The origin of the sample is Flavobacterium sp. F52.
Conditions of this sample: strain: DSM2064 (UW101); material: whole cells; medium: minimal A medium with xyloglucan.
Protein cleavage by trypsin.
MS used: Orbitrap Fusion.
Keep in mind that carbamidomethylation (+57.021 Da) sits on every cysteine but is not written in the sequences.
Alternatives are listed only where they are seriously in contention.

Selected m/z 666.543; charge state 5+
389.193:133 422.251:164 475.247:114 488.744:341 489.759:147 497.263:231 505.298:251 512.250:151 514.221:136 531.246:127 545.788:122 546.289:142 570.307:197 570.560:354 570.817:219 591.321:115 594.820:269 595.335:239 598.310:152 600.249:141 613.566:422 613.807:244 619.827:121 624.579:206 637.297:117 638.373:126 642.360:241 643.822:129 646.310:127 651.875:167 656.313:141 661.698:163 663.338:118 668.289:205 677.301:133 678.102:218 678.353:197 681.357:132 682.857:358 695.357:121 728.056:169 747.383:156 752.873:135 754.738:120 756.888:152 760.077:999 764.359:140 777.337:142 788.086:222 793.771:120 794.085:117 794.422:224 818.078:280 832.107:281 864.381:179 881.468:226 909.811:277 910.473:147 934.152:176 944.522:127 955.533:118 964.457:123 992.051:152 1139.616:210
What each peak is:
- y5, 505.298
- b5-17, 514.221
- b5, 531.246
- y11^2, 595.335
- y6, 642.360
- y12^2, 651.875
- y21^3, 760.077
- y22^3, 793.771
- y25^3, 909.811
- y17^2, 955.533
- y21^2, 1139.616
Rank 1: SSIENASFNTPAEAKDNLHIVFTSLHGTSIK
Certainty: fairly confident
Chemical formula: C146H230N40O49 | Bond coverage: 9 of 30 | Neutral mass: 3327.679 Da